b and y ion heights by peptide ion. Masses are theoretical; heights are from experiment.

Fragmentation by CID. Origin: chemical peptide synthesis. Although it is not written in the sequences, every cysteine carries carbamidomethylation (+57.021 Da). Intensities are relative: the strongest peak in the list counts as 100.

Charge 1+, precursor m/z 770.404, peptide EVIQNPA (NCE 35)
681.357  9% b6
584.304  100% b5
542.293  9% y5
470.261  7% b4
429.209  9% y4
342.202  1% b3
301.151  9% y3

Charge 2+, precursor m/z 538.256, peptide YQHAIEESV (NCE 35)
958.427  22% b8
871.394  72% b7
784.384  6% y7
742.352  38% b6
647.325  3% y6
613.309  65% b5
576.288  4% y5
500.225  9% b4
479.717  100% b8^2
463.203  29% y4
456.725  17% y8^2
436.201  10% b7^2
429.188  5% b3
392.695  7% y7^2
371.680  2% b6^2
334.161  10% y3
292.129  3% b2
205.118  32% y2

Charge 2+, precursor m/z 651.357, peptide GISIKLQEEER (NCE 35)
1131.600  10% y9
1127.594  4% b10
1044.568  7% y8
998.552  11% b9
931.484  52% y7
869.509  8% b8
803.389  100% y6
740.466  6% b7
690.305  34% y5
622.846  7% y10^2
612.408  15% b6
566.304  44% y9^2
562.247  13% y4
522.788  13% y8^2
499.324  3% b5
466.246  24% y7^2
433.204  12% y3
371.229  3% b4
304.162  16% y2
258.145  7% b3

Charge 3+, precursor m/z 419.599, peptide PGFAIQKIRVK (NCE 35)
771.520  5% y6
742.425  3% b7
643.461  22% y5
614.330  5% b6
580.369  100% y10^2
555.843  13% b10^2
551.858  32% y9^2
515.366  37% y4
506.309  12% b9^2
486.271  18% b5
478.324  17% y8^2
442.806  7% y7^2
428.258  1% b8^2
402.282  15% y3
386.264  6% y6^2
373.187  20% b4
371.716  7% b7^2
322.234  5% y5^2
302.150  6% b3
258.187  5% y4^2
246.181  2% y2
201.645  1% y3^2
155.081  5% b2
147.113  1% y1

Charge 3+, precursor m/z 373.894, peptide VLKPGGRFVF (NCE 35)
779.420  22% y7
510.803  96% y9^2
477.798  35% b9^2
454.261  100% y8^2
428.264  8% b8^2
390.214  8% y7^2
354.729  6% b7^2
341.687  2% y6^2
341.255  3% b3
213.160  8% b2
166.086  16% y1

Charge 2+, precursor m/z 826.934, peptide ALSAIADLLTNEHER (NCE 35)
1478.749  12% b14
1468.739  4% y13
1381.707  2% y12
1349.706  8% b13
1310.670  11% y11
1212.647  12% b12
1197.586  83% y10
1126.549  56% y9
1083.604  3% b11
1011.522  37% y8
969.562  11% b10
898.438  61% y7
868.514  14% b9
791.415  11% y14^2
785.354  100% y6
755.430  28% b8
739.878  4% b14^2
734.873  19% y13^2
691.357  16% y12^2
684.306  49% y5
675.357  4% b13^2
655.839  17% y11^2
642.346  26% b7
599.297  10% y10^2
570.263  23% y4
563.778  1% y9^2
527.319  9% b6
506.265  2% y8^2
456.282  9% b5
449.723  2% y7^2
441.220  20% y3
343.198  7% b4
304.162  6% y2
272.160  3% b3

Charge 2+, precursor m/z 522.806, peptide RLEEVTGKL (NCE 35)
913.510  20% b8
888.504  1% y8
785.415  100% b7
728.394  86% b6
646.377  4% y6
627.346  59% b5
528.278  16% b4
517.334  4% y5
457.259  6% b8^2
418.266  12% y4
399.235  12% b3
364.701  1% b6^2
317.218  11% y3
270.192  3% b2
260.197  10% y2